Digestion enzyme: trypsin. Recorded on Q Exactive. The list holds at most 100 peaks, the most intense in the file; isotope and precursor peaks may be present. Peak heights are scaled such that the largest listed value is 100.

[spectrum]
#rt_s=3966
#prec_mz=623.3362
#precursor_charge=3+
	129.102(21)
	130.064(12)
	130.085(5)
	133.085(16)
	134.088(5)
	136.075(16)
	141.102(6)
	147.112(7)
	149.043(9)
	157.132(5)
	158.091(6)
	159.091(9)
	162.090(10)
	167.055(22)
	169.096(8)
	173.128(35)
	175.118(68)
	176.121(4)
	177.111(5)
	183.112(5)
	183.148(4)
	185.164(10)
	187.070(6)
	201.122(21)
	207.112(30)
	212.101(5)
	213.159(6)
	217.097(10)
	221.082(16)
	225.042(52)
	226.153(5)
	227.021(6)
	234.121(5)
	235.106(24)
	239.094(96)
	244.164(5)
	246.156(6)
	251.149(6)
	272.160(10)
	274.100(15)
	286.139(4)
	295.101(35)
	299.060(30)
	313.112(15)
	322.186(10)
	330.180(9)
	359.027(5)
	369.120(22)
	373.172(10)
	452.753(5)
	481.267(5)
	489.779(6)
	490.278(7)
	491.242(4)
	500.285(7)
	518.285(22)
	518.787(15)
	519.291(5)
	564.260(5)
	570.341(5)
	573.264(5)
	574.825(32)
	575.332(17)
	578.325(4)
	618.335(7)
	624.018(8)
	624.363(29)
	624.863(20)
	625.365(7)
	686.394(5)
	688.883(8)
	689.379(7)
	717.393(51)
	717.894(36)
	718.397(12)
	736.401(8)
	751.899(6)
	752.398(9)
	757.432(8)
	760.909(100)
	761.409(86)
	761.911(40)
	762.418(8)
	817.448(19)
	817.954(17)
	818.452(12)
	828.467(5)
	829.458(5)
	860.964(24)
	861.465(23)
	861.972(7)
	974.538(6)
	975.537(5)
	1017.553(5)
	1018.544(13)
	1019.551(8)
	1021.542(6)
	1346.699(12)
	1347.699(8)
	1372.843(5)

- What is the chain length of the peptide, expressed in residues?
  Residue count: 18.

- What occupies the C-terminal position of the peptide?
  Residue: arginine (R).

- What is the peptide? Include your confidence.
  1. FSISGEVLGGPAPRPLDR (99%)

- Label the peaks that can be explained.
  158.09 -> y1-NH3; 175.12 -> y1; 176.12 -> y1 13C; 207.11 -> a2; 212.10 -> int. GGP; 217.10 -> b2-H2O; 235.11 -> b2; 274.10 -> int. SGE; 286.14 -> int. GEV; 330.18 -> b3-H2O; 373.17 -> int. SGEV; 452.75 -> y8-NH3++; 481.27 -> y9-NH3++; 489.78 -> y9++; 490.28 -> y9++ 13C; 500.29 -> y4; 518.29 -> y10++; 518.79 -> y10++ 13C; 519.29 -> y10++ 13C2; 574.83 -> y11++; 575.33 -> y11++ 13C; 688.88 -> y13++; 689.38 -> y13++ 13C; 717.39 -> y14++; 717.89 -> y14++ 13C; 718.40 -> y14++ 13C2; 736.40 -> y6-NH3; 751.90 -> y15-H2O++; 752.40 -> y15-NH3++; 760.91 -> y15++; 761.41 -> y15++ 13C; 761.91 -> y15++ 13C2; 762.42 -> y15++ 13C3; 817.45 -> y16++; 817.95 -> y16++ 13C; 818.45 -> y16++ 13C2; 860.96 -> y17++; 861.47 -> y17++ 13C; 861.97 -> y17++ 13C2; 1017.55 -> y10-H2O; 1018.54 -> y10-NH3; 1019.55 -> y10-NH3 13C
Further peaks fit a co-eluting peptide: TVAIVGSGPAGMAAAQQLAR [z=3] - 201.12 -> b2; 246.16 -> y2; 272.16 -> b3; 686.39 -> y6; 757.43 -> y7; 828.47 -> y8